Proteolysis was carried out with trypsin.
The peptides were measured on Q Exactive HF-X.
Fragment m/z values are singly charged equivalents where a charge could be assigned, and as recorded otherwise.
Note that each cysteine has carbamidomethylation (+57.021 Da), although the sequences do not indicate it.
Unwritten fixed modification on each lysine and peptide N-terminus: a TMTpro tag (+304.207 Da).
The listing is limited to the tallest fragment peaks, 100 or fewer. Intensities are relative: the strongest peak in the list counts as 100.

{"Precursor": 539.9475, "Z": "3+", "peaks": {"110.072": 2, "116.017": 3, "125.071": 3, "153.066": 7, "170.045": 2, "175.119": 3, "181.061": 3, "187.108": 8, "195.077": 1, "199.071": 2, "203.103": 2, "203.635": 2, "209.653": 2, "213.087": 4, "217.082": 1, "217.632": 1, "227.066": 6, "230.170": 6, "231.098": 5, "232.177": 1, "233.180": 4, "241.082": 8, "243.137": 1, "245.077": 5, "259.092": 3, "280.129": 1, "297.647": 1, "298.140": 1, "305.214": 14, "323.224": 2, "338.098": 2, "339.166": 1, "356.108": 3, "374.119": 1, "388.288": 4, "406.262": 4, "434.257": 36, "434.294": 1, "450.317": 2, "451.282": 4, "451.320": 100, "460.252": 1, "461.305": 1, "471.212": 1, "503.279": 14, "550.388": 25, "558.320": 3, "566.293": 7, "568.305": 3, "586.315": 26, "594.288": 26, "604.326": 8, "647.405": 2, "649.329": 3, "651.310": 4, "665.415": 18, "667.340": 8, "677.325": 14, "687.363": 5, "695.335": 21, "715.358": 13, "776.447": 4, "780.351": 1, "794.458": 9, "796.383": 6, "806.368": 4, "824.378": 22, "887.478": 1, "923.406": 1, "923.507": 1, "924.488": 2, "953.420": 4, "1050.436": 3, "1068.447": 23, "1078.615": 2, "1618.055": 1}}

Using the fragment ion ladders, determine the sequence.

Precursor m/z 539.9475 at 3+ works out to 1616.821 Da neutral mass.

y ions in order from the C-terminus, measured from water plus a proton (19.018):
y1 451.320: +432.302 = K(+304.21)
y2 550.388: +99.068 = V
y3 665.415: +115.027 = D
y4 794.458: +129.043 = E
y5 923.507: +129.049 = E
Spacing between the final y ion and MH+: 694.32 = a gap, not read here

b ladder, read from the N-terminal end, beginning with a proton (1.007):
b1 434.257: +433.250 = E with the terminal +304.21
b2 594.288: +160.031 = C(+57.02)
b3 695.335: +101.047 = T
b4 824.378: +129.043 = E
b5 953.420: +129.042 = E
b6 1068.447: +115.027 = D
Beyond the last b ion, up to the whole peptide (MH+, less water): 531.37 = a gap (could be K(+304.21) + V, in either order)

The spectrum matches ECTEEDVK, whose calculated mass is 1616.821 Da.

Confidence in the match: high
Peak labels: {"203.10": "int TE-CO", "213.09": "int TE-H2O", "217.08": "int ED-CO", "227.07": "int ED-H2O", "231.10": "int TE", "241.08": "int EE-H2O", "245.08": "int ED", "259.09": "int EE", "305.21": "intact tag", "356.11": "int EED-H2O", "374.12": "int EED", "406.26": "a1", "434.26": "b1", "434.29": "y1-NH3", "451.32": "y1", "550.39": "y2", "566.29": "a2", "594.29": "b2", "647.41": "y3-H2O", "665.42": "y3", "667.34": "a3", "677.33": "b3-H2O", "695.34": "b3", "776.45": "y4-H2O", "794.46": "y4", "796.38": "a4", "806.37": "b4-H2O", "824.38": "b4", "923.51": "y5", "953.42": "b5", "1050.44": "b6-H2O", "1068.45": "b6"}